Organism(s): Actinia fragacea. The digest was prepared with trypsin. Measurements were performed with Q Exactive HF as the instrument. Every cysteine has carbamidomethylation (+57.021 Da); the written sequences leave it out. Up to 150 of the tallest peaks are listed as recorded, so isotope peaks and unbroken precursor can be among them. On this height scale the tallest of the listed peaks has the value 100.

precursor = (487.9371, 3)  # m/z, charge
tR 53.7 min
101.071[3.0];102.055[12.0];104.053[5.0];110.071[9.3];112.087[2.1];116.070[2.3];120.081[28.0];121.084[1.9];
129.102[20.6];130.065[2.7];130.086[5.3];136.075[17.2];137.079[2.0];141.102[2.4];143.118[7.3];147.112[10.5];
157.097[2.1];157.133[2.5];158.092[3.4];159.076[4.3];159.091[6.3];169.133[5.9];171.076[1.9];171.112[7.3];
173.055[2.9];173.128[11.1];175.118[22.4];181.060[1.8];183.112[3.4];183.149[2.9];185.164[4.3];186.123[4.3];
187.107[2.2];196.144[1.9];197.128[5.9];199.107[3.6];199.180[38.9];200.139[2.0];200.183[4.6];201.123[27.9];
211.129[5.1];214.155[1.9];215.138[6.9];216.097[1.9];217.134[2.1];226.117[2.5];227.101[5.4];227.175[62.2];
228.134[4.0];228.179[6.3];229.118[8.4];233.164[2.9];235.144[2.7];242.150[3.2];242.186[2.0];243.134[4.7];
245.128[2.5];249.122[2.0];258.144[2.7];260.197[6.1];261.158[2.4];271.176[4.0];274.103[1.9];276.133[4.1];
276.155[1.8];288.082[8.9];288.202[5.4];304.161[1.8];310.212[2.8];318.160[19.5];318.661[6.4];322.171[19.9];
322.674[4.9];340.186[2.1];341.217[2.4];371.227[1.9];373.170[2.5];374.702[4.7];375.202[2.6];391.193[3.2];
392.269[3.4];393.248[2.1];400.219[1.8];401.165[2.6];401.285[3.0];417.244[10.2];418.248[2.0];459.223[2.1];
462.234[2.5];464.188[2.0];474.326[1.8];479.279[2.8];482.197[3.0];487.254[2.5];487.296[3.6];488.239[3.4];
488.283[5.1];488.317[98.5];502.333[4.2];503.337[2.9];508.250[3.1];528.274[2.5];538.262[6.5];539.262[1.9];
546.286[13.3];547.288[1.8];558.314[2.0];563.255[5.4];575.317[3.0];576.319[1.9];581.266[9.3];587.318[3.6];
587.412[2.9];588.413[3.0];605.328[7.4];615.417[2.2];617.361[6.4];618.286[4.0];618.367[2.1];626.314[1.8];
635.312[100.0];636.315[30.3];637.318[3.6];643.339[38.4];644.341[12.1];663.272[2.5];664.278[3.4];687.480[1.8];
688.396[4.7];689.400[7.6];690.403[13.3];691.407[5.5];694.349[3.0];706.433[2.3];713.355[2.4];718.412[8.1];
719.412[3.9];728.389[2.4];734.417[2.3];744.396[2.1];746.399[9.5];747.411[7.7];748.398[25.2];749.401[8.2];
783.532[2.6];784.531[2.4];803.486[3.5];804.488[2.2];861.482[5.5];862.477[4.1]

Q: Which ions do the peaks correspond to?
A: y1 +R = 175.12, y2 +E = 304.16, y3 +L = 417.24, y4 +E = 546.29, y5 +P = 643.34, y5^2 = 322.17, b2 +KL = 242.19, b3 +E = 371.23, b5 +FS = 605.33, b6 +L = 718.41, y1-NH3 = 158.09, y3-NH3 = 400.22, y4-H2O = 528.27, y5-NH3 = 626.31, b5-H2O = 587.32, Imm-E = 102.06, Imm-R-NH3 = 112.09, Imm-F = 120.08, Imm-F M+1 = 121.08, y5^2 M+1 = 322.67, y3 M+1 = 418.25, y4 M+1 = 547.29, y5 M+1 = 644.34, b6 M+1 = 719.41

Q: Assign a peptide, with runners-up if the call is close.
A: KLEFSLTPELER
Est. probability: 95%

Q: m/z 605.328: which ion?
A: The ion at m/z 605.328 is b5, corresponding to the first 5 residues (KLEFS), charge 1+.

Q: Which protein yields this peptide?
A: Carnitine O-palmitoyltransferase 2, mitochondrial-like (LOC116303285, A0A6P8IP86, Actinia tenebrosa), residues 430 to 441.

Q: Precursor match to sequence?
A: The calculated value is m/z 487.9364, and the resulting error is +1.3 ppm.